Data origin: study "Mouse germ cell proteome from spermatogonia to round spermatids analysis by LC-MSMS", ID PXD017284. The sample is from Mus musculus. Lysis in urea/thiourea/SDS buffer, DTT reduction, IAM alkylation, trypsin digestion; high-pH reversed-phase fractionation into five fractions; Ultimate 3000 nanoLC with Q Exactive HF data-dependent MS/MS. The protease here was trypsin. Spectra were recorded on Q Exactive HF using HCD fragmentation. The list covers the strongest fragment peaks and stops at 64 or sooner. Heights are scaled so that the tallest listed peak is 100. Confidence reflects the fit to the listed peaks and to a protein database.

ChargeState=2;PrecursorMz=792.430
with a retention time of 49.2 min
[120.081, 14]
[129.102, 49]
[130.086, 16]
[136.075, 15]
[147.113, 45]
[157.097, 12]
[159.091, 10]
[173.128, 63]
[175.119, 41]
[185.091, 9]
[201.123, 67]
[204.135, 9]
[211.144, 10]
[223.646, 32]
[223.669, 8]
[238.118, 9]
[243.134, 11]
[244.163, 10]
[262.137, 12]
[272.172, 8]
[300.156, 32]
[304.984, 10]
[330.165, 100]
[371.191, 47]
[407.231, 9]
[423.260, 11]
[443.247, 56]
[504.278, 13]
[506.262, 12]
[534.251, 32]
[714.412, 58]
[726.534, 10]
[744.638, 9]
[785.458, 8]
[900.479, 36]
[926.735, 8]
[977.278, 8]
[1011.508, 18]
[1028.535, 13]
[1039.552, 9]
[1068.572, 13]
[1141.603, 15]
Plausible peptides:
1. SLELIQGEPLNKDK - near certain, 99%
Monoisotopic mass: 1582.8566 Da
Explained intensity: 61%
Bonds covered: 9 of 13
Measured neutral mass: 1582.845 Da
Order not shown by the fragments: S1-L2, G7-E8, P9-L10, N11-K12
Peak labels:
129.102 → y1-H2O
130.086 → y1-NH3
147.113 → y1
173.128 → a2
201.123 → b2
211.144 → internal-PL
243.134 → internal-LE
262.137 → y2
330.165 → b3
443.247 → b4
504.278 → y4
506.262 → y9-NH3++
714.412 → y6
900.479 → y8
1011.508 → y9-NH3
1028.535 → y9
1141.603 → y10